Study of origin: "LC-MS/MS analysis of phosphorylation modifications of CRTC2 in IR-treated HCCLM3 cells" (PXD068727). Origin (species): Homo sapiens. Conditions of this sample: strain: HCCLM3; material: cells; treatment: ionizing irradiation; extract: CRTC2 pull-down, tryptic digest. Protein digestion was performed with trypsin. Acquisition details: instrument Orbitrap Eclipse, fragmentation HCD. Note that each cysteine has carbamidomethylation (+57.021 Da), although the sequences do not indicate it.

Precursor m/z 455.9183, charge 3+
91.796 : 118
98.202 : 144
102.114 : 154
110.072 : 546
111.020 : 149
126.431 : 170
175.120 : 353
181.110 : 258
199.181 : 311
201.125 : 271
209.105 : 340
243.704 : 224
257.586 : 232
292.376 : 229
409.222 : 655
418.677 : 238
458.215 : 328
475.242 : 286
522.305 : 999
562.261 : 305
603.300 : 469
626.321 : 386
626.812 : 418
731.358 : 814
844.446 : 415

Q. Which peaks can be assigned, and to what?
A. 175.120 y1; 475.242 y3; 603.300 y4; 731.358 y5; 844.446 y6; 209.105 b2; 409.222 b4; 522.305 b5; 458.215 y3-NH3; 181.110 a2; 201.125 int SI; 110.072 imm(H)

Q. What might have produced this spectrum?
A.
#1 HASILIQQHYR, 99%